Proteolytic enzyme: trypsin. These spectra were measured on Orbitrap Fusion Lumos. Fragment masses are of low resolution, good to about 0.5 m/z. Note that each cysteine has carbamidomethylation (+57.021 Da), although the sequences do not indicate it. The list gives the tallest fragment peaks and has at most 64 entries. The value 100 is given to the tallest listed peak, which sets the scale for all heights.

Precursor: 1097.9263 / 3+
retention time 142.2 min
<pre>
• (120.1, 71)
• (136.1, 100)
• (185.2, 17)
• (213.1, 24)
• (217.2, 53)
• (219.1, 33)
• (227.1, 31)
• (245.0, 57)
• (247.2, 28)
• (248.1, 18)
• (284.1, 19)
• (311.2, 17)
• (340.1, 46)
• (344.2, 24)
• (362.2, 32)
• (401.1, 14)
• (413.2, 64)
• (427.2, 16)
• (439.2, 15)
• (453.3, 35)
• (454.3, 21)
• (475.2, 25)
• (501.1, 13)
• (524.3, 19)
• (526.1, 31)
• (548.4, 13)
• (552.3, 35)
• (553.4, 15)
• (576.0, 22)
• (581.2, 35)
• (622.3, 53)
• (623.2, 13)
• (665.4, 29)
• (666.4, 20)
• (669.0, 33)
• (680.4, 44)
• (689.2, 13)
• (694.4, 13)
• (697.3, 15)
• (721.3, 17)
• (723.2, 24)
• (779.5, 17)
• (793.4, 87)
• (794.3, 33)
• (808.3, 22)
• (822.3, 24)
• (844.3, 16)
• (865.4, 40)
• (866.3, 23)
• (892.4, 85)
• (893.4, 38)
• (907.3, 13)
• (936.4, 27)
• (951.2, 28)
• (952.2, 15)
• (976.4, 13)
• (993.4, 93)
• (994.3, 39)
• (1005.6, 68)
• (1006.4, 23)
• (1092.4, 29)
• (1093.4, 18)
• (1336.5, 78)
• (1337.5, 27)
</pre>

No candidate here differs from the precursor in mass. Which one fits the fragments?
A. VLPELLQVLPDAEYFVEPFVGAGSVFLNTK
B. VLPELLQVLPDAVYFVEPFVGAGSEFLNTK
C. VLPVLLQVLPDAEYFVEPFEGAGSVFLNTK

Best fit: A
Matched fragment ions of the b and y series: 19 for A, 11 for B and 10 for C.

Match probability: 99%
Peak identities:
* 136.1 = immonium Y
* 993.4 = y10+
* 793.4 = b7+
* 892.4 = b8+
* 1336.5 = y13+
* 120.1 = immonium F
* 1005.6 = b9+
* 622.3 = y5+
* 865.4 = y8+
* 994.3 = y10+ isotope
* 893.4 = b8+ isotope
* 552.3 = b5+
* 794.3 = b7+ isotope
* 669.0 = y13++
* 362.2 = y3+
* 665.4 = b6+
* 1092.4 = y11+
* 1337.5 = y13+ isotope
* 936.4 = y9+
* 475.2 = y4+
* 344.2 = y3-H2O+
* 213.1 = b2+
* 1006.4 = b9+ isotope
* 866.3 = y8+ isotope
* 808.3 = y7+
* 248.1 = y2+
* 1093.4 = y11+ isotope
* 185.2 = a2+
* 721.3 = y6+
* 439.2 = b4+
* 553.4 = b5+ isotope
* 623.2 = y5+ isotope
* 976.4 = y10-NH3+